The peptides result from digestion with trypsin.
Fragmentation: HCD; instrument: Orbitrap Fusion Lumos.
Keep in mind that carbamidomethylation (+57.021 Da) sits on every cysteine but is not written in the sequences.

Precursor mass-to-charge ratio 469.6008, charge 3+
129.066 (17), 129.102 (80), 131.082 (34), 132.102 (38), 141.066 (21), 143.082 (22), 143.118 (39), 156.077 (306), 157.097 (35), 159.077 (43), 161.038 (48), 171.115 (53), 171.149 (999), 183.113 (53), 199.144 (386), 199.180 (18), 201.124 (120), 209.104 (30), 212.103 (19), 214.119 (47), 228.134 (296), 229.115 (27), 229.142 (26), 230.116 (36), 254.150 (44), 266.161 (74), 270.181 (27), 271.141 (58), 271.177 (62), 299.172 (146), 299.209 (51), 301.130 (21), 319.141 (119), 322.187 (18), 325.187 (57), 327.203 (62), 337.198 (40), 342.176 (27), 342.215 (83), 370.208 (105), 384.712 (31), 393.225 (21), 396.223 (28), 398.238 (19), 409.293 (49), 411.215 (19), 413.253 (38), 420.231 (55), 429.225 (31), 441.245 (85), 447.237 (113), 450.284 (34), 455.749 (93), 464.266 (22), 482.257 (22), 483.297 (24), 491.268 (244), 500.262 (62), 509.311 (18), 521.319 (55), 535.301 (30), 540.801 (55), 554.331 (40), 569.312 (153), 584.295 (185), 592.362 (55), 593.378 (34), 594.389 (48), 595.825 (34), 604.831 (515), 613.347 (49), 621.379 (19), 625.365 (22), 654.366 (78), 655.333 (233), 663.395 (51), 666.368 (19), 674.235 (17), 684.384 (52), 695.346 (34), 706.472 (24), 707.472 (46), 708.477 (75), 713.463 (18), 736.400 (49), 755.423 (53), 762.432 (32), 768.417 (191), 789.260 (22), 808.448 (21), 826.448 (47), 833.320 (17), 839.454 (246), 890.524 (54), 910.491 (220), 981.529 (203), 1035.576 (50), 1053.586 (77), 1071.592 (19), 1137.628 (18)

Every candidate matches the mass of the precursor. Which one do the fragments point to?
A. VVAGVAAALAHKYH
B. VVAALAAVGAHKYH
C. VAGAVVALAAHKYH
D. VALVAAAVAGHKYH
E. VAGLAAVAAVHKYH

Choose A, VVAGVAAALAHKYH. b and y ions matched to peaks: 21 for A, 11 for B, 14 for C, 6 for D and 8 for E.

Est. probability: 0.99
Fragment annotation: y1 156.077, y2 319.141, y3 447.237, y4 584.295, y5 655.333, y6 768.417, y6++ 384.712, y7 839.454, y7++ 420.231, y8 910.491, y8++ 455.749, y9 981.529, y9++ 491.268, y10++ 540.801, y11 1137.628, y11++ 569.312, y12++ 604.831, y13++ 654.366, b2 199.144, b3 270.181, b4 327.203, y2-H2O 301.130, y3-H2O 429.225, b8-H2O 621.379, a2 171.149, a4 299.209, int(AG) 129.066, int(GV-CO) 129.102, int(AA) 143.082, int(VA-CO) 143.118, int(GV) 157.097, int(VA) 171.115, int(AH) 209.104, int(AAA) 214.119, int(VAG) 228.134, int(HK) 266.161, int(AGVA) 299.172, int(LAH) 322.187, int(AHK) 337.198, int(ALAH) 393.225, int(LAHK) 450.284, int(AHKY) 500.262